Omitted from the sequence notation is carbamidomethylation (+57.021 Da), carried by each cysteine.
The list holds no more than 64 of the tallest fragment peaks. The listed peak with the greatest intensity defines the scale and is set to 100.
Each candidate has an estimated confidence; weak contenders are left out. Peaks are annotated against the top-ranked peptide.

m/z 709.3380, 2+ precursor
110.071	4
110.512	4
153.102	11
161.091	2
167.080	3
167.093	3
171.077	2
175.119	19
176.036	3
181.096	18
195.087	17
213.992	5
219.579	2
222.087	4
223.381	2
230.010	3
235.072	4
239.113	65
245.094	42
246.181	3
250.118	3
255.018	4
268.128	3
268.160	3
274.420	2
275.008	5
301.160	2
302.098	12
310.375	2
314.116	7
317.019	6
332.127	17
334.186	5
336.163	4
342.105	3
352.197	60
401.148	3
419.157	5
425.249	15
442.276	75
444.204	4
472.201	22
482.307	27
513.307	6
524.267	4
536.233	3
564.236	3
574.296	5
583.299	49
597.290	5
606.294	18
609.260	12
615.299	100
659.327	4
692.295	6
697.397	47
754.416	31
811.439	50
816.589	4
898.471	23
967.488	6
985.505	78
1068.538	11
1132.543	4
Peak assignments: y1+ 175.119, y4+ 442.276, y5+ 513.307, y7+ 697.397, y8+ 754.416, y9+ 811.439, y10+ 898.471, y11+ 985.505, y12+ 1132.543, y13++ 615.299, y4-NH3+ 425.249, y11-H2O+ 967.488, y12-CH4SO+ 1068.538, y13-CH4SO++ 583.299, y13-H2O++ 606.294, b2-H2O+ 171.077, b3-H2O+ 268.128, a2+ 161.091, int. M(ox)S 235.072, int. PM(ox) 245.094, int. SPM(ox)-H2O 314.116, int. SPM(ox) 332.127, int. SPM(ox)S 419.157
Proposed peptides:
1. TSPM(ox)SSGGPSAPGLR | 0.99
Modifications: oxidation on M4
Theoretical neutral mass: 1416.6667 Da
Backbone bonds with an ion: 10 of 14
Protein's organism: Homo sapiens
Order not shown by the fragments: T1-S2, P9-S10, P12-L14

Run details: Source organism: Homo sapiens. Digested with trypsin. The fragmentation method was HCD.